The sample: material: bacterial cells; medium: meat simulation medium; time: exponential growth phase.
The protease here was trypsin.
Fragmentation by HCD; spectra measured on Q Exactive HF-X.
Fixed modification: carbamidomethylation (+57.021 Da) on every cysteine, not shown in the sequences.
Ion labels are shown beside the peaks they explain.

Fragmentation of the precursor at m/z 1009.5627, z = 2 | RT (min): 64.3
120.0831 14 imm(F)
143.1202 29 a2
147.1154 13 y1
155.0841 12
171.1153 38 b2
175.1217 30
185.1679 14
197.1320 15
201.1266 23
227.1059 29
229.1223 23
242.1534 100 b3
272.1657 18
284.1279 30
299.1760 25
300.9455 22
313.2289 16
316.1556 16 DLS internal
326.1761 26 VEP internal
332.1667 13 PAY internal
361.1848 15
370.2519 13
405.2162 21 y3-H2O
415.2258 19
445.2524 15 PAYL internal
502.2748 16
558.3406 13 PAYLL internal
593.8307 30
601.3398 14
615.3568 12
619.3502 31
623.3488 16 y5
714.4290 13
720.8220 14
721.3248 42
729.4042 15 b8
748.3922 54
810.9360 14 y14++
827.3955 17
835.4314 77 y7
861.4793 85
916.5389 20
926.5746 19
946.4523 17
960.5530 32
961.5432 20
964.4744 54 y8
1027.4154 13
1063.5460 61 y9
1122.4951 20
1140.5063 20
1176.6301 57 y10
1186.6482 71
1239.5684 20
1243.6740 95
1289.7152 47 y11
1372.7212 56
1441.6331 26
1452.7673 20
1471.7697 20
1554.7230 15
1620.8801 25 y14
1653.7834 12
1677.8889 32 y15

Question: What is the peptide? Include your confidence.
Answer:
* GIAVGPAYLLVEPDLSFEK (firm, 99%)